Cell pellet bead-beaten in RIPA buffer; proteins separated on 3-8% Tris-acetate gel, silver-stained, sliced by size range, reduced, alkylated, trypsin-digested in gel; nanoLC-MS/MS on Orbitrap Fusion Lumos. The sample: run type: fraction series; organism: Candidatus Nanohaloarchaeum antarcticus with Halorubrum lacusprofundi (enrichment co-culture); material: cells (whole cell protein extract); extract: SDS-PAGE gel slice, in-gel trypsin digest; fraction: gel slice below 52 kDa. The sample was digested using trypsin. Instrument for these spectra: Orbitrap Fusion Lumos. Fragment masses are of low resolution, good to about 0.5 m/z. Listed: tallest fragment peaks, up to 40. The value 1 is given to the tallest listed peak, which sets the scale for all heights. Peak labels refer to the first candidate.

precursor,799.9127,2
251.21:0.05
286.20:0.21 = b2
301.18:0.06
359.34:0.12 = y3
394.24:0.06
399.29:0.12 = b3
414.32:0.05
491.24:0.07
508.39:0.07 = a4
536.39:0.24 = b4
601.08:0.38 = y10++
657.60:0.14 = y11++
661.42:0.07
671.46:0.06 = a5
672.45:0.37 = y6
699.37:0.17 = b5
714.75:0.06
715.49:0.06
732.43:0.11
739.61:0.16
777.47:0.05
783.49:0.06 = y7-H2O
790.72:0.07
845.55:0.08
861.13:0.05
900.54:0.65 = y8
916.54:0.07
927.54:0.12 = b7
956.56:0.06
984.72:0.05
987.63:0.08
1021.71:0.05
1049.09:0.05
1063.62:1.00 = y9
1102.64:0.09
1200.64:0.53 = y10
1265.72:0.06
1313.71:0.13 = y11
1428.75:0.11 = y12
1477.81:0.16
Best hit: [Carbamidomethyl]-IDIHYVEPTDALR
Conf.: highly likely, 85%
Close rivals: something unlisted [less likely, 15%]
Molecular formula: C71H111N19O23; Monoisotopic mass: 1597.8100 Da; Precursor mass error: +0.5 ppm; Bonds covered: 7 of 12; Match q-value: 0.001